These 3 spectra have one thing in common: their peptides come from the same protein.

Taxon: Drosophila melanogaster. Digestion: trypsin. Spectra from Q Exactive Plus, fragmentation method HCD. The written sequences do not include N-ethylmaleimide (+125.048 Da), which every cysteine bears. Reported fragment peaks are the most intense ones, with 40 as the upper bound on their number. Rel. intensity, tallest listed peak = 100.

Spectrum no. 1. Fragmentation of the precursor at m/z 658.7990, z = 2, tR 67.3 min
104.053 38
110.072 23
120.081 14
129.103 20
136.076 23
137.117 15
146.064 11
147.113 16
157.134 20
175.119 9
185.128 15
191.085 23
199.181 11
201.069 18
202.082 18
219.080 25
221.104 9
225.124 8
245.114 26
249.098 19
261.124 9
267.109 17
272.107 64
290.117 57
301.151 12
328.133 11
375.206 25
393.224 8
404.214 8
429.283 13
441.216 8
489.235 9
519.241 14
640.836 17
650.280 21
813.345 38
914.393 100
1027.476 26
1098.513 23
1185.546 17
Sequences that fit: {"MSAITYMDQEK": "confident"}
Annotated peaks: 104.053 -> imm M, 129.103 -> y_1-H2O, 136.076 -> imm Y, 147.113 -> y_1, 157.134 -> int(AI-CO), 185.128 -> int(AI), 191.085 -> a_2, 201.069 -> b_2-H2O, 219.080 -> b_2, 272.107 -> b_3-H2O, 290.117 -> b_3, 404.214 -> y_3, 519.241 -> y_4, 650.280 -> y_5, 813.345 -> y_6, 914.393 -> y_7, 1027.476 -> y_8, 1098.513 -> y_9, 1185.546 -> y_10

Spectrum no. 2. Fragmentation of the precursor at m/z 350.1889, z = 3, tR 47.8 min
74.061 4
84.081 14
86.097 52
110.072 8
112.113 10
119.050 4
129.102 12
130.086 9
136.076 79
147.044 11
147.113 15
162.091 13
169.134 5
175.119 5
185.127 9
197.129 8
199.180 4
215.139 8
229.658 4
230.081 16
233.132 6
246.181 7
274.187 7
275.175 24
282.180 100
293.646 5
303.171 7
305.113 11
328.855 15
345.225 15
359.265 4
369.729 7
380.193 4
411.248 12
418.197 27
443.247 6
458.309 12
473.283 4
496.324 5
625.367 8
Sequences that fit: {"YM[+15.9949]IEHLVK": "confident"}
Annotated peaks: 74.061 -> y_1^2+, 84.081 -> imm K-NH3, 86.097 -> imm L/I, 110.072 -> imm H, 129.102 -> y_1-H2O, 130.086 -> y_1-NH3, 136.076 -> imm Y, 147.113 -> y_1, 246.181 -> y_2, 328.855 -> prec-CH4SO^3+, 359.265 -> y_3, 369.729 -> y_6^2+, 380.193 -> int(IEH), 411.248 -> y_7-CH4SO^2+, 443.247 -> y_7^2+, 496.324 -> y_4, 625.367 -> y_5

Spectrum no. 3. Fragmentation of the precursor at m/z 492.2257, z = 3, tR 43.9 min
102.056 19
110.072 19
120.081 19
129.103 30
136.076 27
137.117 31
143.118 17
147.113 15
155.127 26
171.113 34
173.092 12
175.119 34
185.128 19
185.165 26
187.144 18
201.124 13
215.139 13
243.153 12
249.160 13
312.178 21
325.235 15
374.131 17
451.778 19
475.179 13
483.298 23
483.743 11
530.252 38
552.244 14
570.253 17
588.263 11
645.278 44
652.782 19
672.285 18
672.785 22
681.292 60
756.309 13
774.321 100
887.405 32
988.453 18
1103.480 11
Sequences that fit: {"IGSNDTIEDSMHR": "confident"}
Annotated peaks: 102.056 -> imm E, 110.072 -> imm H, 143.118 -> a_2, 171.113 -> b_2, 175.119 -> y_1, 187.144 -> int(TI-CO), 215.139 -> int(TI), 312.178 -> y_2, 374.131 -> int(GSND), 530.252 -> y_4, 552.244 -> y_9^2+, 570.253 -> b_6-H2O, 588.263 -> b_6, 645.278 -> y_5, 652.782 -> y_11^2+, 672.285 -> y_12-H2O^2+, 672.785 -> y_12-NH3^2+, 681.292 -> y_12^2+, 756.309 -> y_6-H2O, 774.321 -> y_6, 887.405 -> y_7, 988.453 -> y_8, 1103.480 -> y_9

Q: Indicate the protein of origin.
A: Serine/threonine-protein kinase polo (polo, P52304).

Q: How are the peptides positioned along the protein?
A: IGSNDTIEDSMHR (297-309), YMIEHLVK (466-473), MSAITYMDQEK (527-537).

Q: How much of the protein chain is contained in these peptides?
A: A total of 32 of 576 residues (6%).